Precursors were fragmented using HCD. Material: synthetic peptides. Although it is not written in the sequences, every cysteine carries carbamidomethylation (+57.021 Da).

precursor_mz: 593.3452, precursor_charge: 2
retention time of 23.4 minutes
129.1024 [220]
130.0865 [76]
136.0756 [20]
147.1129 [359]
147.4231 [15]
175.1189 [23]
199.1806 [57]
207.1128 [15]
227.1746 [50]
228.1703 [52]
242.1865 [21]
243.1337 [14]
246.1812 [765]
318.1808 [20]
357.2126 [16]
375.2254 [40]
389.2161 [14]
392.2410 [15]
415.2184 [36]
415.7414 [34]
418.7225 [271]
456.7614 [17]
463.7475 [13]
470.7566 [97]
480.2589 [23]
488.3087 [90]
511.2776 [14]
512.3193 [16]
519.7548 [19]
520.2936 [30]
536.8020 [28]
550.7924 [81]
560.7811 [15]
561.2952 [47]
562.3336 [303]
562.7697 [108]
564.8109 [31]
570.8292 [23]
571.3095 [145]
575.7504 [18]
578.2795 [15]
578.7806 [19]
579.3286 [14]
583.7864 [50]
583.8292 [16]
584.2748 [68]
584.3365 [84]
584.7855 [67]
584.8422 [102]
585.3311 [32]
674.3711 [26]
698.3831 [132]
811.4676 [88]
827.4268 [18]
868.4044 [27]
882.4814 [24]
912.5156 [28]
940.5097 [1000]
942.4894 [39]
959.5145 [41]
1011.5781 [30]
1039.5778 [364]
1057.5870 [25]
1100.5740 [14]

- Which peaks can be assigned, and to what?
  147.11: y1
246.18: y2
375.23: y3
488.31: y4
674.37: y6
415.74: y7++
959.51: y8
480.26: y8++
536.80: y9++
227.17: b2
512.32: b4
698.38: b6
811.47: b7
940.51: b8
470.76: b8++
1039.58: b9
520.29: b9++
129.10: y1-H2O
130.09: y1-NH3
228.17: y2-H2O
357.21: y3-H2O
942.49: y8-NH3
199.18: a2
912.52: a8
1011.58: a9
584.34: parent-H2O++
243.13: IE internal
584.84: parent-H2O++ isotope

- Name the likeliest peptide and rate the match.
  IIERGEIEVK
How sure: 0.99
Also possible: none found

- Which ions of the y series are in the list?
  y1, y2, y3, y4, y6, y7, y8 and y9.

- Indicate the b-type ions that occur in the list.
  b2, b4, b6, b7, b8 and b9.